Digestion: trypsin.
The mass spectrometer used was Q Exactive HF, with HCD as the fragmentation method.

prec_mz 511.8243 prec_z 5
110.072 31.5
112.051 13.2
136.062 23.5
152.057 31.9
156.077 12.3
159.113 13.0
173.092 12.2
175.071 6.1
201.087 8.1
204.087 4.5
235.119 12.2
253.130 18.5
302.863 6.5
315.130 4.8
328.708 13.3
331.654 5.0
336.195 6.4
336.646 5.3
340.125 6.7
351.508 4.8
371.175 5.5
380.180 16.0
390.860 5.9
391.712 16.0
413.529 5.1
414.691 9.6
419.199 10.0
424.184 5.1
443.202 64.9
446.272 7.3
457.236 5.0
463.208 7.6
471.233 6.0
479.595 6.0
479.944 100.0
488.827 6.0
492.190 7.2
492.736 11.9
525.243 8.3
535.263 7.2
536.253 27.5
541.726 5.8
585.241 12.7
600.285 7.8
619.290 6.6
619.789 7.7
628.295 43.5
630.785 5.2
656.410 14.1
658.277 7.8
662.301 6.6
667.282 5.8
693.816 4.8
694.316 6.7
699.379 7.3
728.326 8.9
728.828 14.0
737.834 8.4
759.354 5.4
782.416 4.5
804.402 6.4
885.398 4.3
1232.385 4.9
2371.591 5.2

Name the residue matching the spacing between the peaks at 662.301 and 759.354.
The gap comes to 97.053. The residue that fits is proline (P), residue mass 97.053.

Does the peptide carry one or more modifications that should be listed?
Yes - phosphorylation on S16.

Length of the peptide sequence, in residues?
23 residues in total.

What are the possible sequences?
DSHHTLLHQEGMSVGS[Phospho]PHGSQPH
Confidence: firm
Also possible: -

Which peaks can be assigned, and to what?
156.077 y1, 253.130 y2, 525.243 y5, 662.301 y6, 331.654 y6(2+), 759.354 y7, 380.180 y7(2+), 492.190 y9(2+), 541.726 y10(2+), 585.241 y11(2+), 340.125 b3, 804.402 b7, 471.233 b8(2+), 535.263 b9(2+), 628.295 b11(2+), 419.199 b11(3+), 693.816 b12(2+), 235.119 y2-H2O, 371.175 y7-H2O(2+), 414.691 y8-H3PO4(2+), 885.398 y9-H3PO4, 443.202 y9-H3PO4(2+), 492.736 y10-H3PO4(2+), 536.253 y11-H3PO4(2+), 619.290 b11-H2O(2+), 728.326 b13-H2O(2+), 175.071 a2, 315.130 int QEG, 463.208 int SHHT, 110.072 immonium H, 619.789 b11-H2O(2+) isotope, 694.316 b12(2+) isotope, 728.828 b13-H2O(2+) isotope

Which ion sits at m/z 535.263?
Peak m/z 535.263 -> b9(2+): the first 9 residues (DSHHTLLHQ), charge 2+.

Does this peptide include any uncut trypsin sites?
No.

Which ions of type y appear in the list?
y1, y2, y5, y6, y7, y9, y10 and y11.

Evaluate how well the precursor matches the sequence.
Calculated m/z: 511.8235; error: +1.7 ppm.